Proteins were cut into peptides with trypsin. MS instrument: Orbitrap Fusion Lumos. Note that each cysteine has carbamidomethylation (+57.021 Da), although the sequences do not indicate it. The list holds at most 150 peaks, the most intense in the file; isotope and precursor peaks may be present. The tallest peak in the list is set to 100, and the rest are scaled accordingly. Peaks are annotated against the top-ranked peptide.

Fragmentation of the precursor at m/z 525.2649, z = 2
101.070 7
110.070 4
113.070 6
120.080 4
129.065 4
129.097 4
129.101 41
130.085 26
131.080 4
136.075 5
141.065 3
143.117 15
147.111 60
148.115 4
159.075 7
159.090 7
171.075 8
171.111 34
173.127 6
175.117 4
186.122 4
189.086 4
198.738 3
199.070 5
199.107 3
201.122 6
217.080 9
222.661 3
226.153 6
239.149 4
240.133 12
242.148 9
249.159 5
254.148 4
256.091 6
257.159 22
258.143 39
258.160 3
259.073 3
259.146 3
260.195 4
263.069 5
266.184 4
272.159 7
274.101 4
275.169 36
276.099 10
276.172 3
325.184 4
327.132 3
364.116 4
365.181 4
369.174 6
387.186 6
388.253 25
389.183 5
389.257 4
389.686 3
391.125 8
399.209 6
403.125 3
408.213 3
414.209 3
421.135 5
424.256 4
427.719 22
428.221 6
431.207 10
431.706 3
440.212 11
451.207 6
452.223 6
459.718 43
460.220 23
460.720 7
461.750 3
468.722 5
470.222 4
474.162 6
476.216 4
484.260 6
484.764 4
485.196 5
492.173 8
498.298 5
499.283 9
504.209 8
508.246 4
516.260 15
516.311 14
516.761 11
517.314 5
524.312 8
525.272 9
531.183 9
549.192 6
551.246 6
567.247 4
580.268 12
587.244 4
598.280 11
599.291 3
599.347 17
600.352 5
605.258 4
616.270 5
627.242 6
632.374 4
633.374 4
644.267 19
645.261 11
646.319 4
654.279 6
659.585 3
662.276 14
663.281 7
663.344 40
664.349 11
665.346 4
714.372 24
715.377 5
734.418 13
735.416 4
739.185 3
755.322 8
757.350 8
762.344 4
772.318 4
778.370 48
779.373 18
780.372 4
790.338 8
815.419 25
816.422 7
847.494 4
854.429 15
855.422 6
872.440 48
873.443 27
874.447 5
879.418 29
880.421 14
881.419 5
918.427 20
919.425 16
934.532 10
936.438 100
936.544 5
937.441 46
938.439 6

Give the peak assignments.
147.111: y1, 275.169: y2, 388.253: y3, 516.311: y4, 663.344: y5, 778.370: y6, 879.418: y7, 440.212: y7++, 936.438: y8, 468.722: y8++, 171.111: b2, 272.159: b3, 387.186: b4, 662.276: b6, 129.101: y1-H2O, 130.085: y1-NH3, 257.159: y2-H2O, 258.143: y2-NH3, 498.298: y4-H2O, 499.283: y4-NH3, 599.347: y5-CH4SO, 646.319: y5-NH3, 714.372: y6-CH4SO, 815.419: y7-CH4SO, 408.213: y7-CH4SO++, 431.207: y7-H2O++, 872.440: y8-CH4SO, 918.427: y8-H2O, 459.718: y8-H2O++, 254.148: b3-H2O, 369.174: b4-H2O, 470.222: b5-CH4SO, 598.280: b6-CH4SO, 644.267: b6-H2O, 757.350: b7-H2O, 143.117: a2, 516.260: prec-H2O++, 131.080: internal GT-CO, 141.065: internal GT-H2O, 159.075: internal GT, 189.086: internal TD-CO, 199.070: internal TD-H2O, 217.080: internal TD, 242.148: internal QI, 256.091: internal GTD-H2O, 263.069: internal DM(ox), 274.101: internal GTD, 276.099: internal M(ox)Q, 364.116: internal TDM(ox), 389.183: internal M(ox)QI, 391.125: internal DM(ox)Q, 421.135: internal GTDM(ox), 492.173: internal TDM(ox)Q, 504.209: internal DM(ox)QI, 101.070: immonium Q, 148.115: y1 13C, 258.160: y2-H2O 13C, 259.146: y2-NH3 13C, 276.172: y2 13C, 389.257: y3 13C, 431.706: y7-H2O++ 13C, 460.220: y8-H2O++ 13C, 460.720: y8-H2O++ 13C2, 516.761: prec-H2O++ 13C, 517.314: y4 13C, 600.352: y5-CH4SO 13C, 663.281: b6 13C, 664.349: y5 13C, 715.377: y6-CH4SO 13C, 779.373: y6 13C, 780.372: y6 13C2, 816.422: y7-CH4SO 13C, 873.443: y8-CH4SO 13C, 874.447: y8-CH4SO 13C2, 880.421: y7 13C, 881.419: y7 13C2, 919.425: y8-H2O 13C, 937.441: y8 13C, 938.439: y8 13C2

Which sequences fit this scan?
* LGTDM(ox)QIQK, 99%

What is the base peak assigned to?
mz=936.438; ion=y8; description=the last 8 residues (GTDMQIQK), charge 1+

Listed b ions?
b2, b3, b4 and b6.

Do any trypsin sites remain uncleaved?
There are none.